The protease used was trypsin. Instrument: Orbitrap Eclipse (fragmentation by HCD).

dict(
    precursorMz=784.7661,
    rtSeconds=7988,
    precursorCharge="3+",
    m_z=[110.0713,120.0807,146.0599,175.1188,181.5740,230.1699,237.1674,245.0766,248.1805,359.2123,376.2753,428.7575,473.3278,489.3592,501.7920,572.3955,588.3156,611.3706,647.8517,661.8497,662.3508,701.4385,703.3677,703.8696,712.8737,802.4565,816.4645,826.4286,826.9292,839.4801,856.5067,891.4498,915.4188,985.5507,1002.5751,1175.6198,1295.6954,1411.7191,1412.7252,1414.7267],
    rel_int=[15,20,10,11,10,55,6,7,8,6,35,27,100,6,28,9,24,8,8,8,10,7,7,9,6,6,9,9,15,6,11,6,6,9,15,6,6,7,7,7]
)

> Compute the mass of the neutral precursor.
From (m/z − 1.00728) × 3 we get 2351.276 Da.

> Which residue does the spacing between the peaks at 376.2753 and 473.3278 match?
The peaks are 97.0525 apart, matching proline (P) with residue mass 97.0528.

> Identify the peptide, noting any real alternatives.
(tmt)-ERLLDEW(kyn)FTLDEVPK(tmt) [strong]

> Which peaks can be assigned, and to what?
{"120.0807": "Imm-F", "230.1699": "whole tag", "237.1674": "y2^2", "245.0766": "internal DE", "359.2123": "b1", "376.2753": "y1", "428.7575": "b5^2", "473.3278": "y2", "572.3955": "y3", "588.3156": "b7^2", "611.3706": "b3-NH3", "661.8497": "b8^2", "662.3508": "b8^2 iso1", "701.4385": "y4", "703.3677": "b9-H2O^2", "703.8696": "b9-H2O^2 iso1", "816.4645": "y5", "826.4286": "b11^2", "826.9292": "b11^2 iso1", "839.4801": "b5-NH3", "856.5067": "b5", "985.5507": "b6", "1175.6198": "b7"}

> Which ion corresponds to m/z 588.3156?
Assignment for m/z 588.3156: b7^2, i.e. the first 7 residues (ERLLDEW), charge 2+.

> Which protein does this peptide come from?
Extended synaptotagmin-2 (Esyt2, Q3TZZ7), residues 406 to 420.

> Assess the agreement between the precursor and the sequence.
Calculated m/z 784.7666 implies an error of -0.6 ppm.

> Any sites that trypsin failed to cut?
1, after R2.